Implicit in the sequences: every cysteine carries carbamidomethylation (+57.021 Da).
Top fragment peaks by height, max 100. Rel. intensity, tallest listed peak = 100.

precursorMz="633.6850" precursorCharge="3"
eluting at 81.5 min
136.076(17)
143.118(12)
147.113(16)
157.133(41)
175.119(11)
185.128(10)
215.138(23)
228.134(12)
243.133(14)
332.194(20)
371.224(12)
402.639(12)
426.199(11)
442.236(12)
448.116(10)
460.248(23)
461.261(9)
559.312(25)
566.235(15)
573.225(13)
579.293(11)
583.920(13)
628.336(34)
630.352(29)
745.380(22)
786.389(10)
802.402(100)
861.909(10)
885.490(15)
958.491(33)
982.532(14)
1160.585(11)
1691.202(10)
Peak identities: y1 at 147.113 | y3 at 332.194 | y4 at 460.248 | y5 at 559.312 | y6 at 630.352 | y7 at 745.380 | y8 at 802.402 | y10 at 958.491 | b2 at 243.133 | b3 at 371.224 | y9-H2O^2 at 442.236 | a2 at 215.138 | internal IN at 228.134
Sequence: IEKIVINMGVGDAVQNAK (confidence 99%)
PTMs: none
Calculated monoisotopic mass: 1898.0295 Da
Precursor mass error: +1.9 ppm
Share of listed intensity explained: 54%
Cleavages seen: 10 of 17
Protein: Large ribosomal subunit protein uL5 (rplE, A0ABM5M3M0)
Measured neutral mass: 1898.033 Da

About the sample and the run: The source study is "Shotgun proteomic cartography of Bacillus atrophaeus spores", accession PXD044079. Biological source: Bacillus atrophaeus ATCC 9372. Sample conditions: strain: ATCC 9372; material: spores; extract: SDS-PAGE single band, trypsin digest. Proteins were subjected to digestion with trypsin. The data come from Q Exactive HF.